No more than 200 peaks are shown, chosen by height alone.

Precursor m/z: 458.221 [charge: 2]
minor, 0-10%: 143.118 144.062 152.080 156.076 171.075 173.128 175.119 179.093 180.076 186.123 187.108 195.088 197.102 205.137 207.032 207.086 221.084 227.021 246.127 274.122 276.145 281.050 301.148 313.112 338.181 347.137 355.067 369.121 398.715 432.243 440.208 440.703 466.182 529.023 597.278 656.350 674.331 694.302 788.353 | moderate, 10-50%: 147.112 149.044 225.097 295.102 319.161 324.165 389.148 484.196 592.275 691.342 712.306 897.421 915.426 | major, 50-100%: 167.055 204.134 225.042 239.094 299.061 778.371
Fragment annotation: 147.112 y_1, 186.123 y_2-H2O, 187.108 y_2-NH3, 197.102 a_2, 204.134 y_2, 205.137 y_2 M+1, 207.086 b_2-H2O, 225.097 b_2, 301.148 y_3-H2O, 319.161 y_3, 324.165 b_3, 347.137 int SVC(+57.02), 389.148 int C(+57.02)IN(+0.98), 432.243 y_4, 466.182 b_4-H2O, 484.196 b_4, 592.275 y_5, 597.278 b_5, 691.342 y_6, 694.302 b_6-H2O, 712.306 b_6, 778.371 y_7, 915.426 precursor
Best match: HSVC(+57.02)IN(+0.98)GK (almost certain)
Modifications: carbamidomethylation on C4 and deamidation on N6
Monoisotopic mass: 914.4280 Da
Share of listed intensity explained: 43%
Backbone bonds with an ion: 7 of 7
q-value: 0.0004
From protein: Complement factor H-related protein 5 (CFHR5, Q9BXR6)
Species: Homo sapiens
Precursor neutral mass: 914.427 Da
Order not shown by the fragments: none

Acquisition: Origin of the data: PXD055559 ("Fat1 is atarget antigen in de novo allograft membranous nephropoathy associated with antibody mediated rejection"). The sample was obtained from Homo sapiens. Recorded for this sample: material: kidney allograft glomeruli (laser-microdissected, FFPE). Cleaved with trypsin. The spectra were recorded on Q Exactive.